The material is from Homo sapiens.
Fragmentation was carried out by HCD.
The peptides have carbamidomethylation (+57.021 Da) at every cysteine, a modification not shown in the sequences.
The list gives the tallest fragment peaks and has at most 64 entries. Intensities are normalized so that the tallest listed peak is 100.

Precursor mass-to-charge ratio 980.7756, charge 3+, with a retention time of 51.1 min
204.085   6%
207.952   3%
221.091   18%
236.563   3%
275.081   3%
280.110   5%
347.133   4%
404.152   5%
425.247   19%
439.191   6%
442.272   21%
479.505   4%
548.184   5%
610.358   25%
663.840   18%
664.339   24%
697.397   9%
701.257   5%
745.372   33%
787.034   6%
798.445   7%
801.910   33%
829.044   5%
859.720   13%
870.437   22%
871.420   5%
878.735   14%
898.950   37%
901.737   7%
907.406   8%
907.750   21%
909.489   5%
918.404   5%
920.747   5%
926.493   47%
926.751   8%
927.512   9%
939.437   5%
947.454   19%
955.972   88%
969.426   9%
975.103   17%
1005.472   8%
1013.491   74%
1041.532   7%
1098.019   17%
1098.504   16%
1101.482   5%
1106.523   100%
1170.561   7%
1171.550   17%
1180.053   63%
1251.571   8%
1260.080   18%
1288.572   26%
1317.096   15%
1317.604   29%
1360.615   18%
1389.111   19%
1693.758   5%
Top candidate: YGSGGCFWDNGHLYREDQTSPAPGLR - confident, 99%
Calculated mass: 2939.3045 Da; Precursor mass error: +0.1 ppm; Protein: Phosphoinositide-3-kinase-interacting protein 1 (PIK3IP1, Q96FE7); Protein positions: 20-45; Observed mass: 2939.305 Da; Residues whose order the peaks leave open: P21-A22, P23-R26
Marked peaks: b2 at 221.091, internal GGC at 275.081, b4-18 at 347.133, b5-18 at 404.152, y4-17 at 425.247, y4 at 442.272, y6 at 610.358, y12^2 at 663.840, y12^2 isotope at 664.339, y7 at 697.397, y13^2 at 745.372, y8 at 798.445, y14^2 at 801.910, y15^2 at 870.437, y16^2 at 898.950, y24^3 at 907.406, y9-17 at 909.489, y9 at 926.493, y17-17^2 at 947.454, y17^2 at 955.972, precursor-17^3 at 975.103, y18^2 at 1013.491, y10 at 1041.532, y19-17^2 at 1098.019, y19^2 at 1106.523, y11 at 1170.561, y20-17^2 at 1171.550, y20^2 at 1180.053, y21-17^2 at 1251.571, y21^2 at 1260.080, y22^2 at 1288.572, y23^2 at 1317.096, y23^2 isotope at 1317.604, y24^2 at 1360.615, y25^2 at 1389.111